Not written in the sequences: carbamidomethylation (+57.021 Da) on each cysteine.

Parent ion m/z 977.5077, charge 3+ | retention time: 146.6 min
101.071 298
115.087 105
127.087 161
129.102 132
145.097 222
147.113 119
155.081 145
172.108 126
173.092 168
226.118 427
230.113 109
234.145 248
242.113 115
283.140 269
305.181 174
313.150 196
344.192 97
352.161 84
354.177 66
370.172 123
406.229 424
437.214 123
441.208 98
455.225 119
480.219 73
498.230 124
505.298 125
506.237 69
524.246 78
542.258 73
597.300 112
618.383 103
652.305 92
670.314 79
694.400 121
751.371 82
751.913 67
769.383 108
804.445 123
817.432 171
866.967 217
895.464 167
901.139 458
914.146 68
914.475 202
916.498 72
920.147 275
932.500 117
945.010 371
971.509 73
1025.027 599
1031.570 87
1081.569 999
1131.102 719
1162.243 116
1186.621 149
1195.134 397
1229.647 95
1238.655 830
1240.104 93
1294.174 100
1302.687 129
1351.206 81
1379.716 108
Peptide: TAGPQSQVLCGVVMDRSLVQGELVTASK [secure]
Formula: C123H212N36O42S2
Theoretical neutral mass: 2929.5001 Da
Share of listed intensity explained: 86%
Bonds covered: 23 of 27
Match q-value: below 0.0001
Protein: Alpha-adducin (ADD1, P35611)
Position in protein: 516-543
Taxon: Homo sapiens
Order taken from the database: T1-A2, R16-L18, G21-E22
Peaks accounted for:
101.071 → immonium Q
129.102 → y1-H2O
145.097 → a2
147.113 → y1
155.081 → b2-H2O
173.092 → b2
226.118 → internal PQ
230.113 → b3
234.145 → y2
283.140 → internal GPQ
305.181 → y3
313.150 → internal PQS
354.177 → internal AGPQ
370.172 → internal GPQS
406.229 → y4
437.214 → b5-H2O
441.208 → internal PQSQ
455.225 → b5
505.298 → y5
524.246 → b6-H2O
542.258 → b6
618.383 → y6
652.305 → b7-H2O
670.314 → b7
694.400 → y13(2+)
751.371 → b8-H2O
751.913 → y14(2+)
769.383 → b8
804.445 → y8
817.432 → y15(2+)
866.967 → y16(2+)
901.139 → y25(3+)
916.498 → y17(2+)
920.147 → y26(3+)
932.500 → y9
945.010 → y18(2+)
971.509 → precursor-H2O(3+)
1025.027 → y19(2+)
1031.570 → y10
1081.569 → y20(2+)
1131.102 → y21(2+)
1186.621 → y22-NH3(2+)
1195.134 → y22(2+)
1229.647 → y23-H2O(2+)
1238.655 → y23(2+)
1294.174 → y24-NH3(2+)
1302.687 → y24(2+)
1351.206 → y25(2+)
1379.716 → y26(2+)

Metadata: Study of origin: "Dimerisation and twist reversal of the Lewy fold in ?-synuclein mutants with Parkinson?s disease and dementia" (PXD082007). The biological material was derived from Homo sapiens. Sample conditions: material: brain; extract: sarkosyl-insoluble fraction; clinical group: Parkinson's disease; method: label-free LC-MS/MS, Q Exactive Plus. Proteins were cut into peptides with trypsin. Fragmentation used: HCD.